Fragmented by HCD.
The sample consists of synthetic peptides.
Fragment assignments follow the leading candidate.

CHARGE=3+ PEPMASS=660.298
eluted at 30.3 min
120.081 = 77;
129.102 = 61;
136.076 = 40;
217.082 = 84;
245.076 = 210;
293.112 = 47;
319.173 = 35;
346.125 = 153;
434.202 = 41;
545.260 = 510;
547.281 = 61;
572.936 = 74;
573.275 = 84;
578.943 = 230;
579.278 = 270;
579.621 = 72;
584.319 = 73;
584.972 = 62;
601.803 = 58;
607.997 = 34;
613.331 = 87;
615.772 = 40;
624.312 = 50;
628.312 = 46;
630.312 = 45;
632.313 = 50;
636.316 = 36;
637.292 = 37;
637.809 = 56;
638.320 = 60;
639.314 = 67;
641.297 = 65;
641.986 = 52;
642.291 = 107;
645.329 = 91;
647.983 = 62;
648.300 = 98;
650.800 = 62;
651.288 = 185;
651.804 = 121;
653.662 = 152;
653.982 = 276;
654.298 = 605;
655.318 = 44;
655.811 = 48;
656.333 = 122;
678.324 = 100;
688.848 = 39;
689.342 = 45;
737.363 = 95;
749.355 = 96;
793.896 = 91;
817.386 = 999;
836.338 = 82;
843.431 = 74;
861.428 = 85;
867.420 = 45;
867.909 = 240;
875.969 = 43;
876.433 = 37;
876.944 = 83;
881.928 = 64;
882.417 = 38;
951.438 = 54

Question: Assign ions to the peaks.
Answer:
y3 +GSR: 319.173
y4 +D: 434.202
y5 +L: 547.281
y6 +M: 678.324
y7 +A: 749.355
y11^2: 601.803
y12^2 +S: 645.329
y13^2 +S: 688.848
y15^2 +PC[+57.0215]: 817.386
y15^3: 545.260
y16^2 +T: 867.909
y16^3: 578.943
b2 +DE: 245.076
b3 +T: 346.125
b11^2: 615.772
b12^2 +A: 651.288
y12-H2O^2: 636.316
b12-H2O^2: 642.291
a2: 217.082
precursor-H2O^3: 654.298
y16^3 iso1: 579.278

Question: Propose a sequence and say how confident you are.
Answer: DETPC[+57.0215]SSPEKVAMLDGSR [very high, 99%]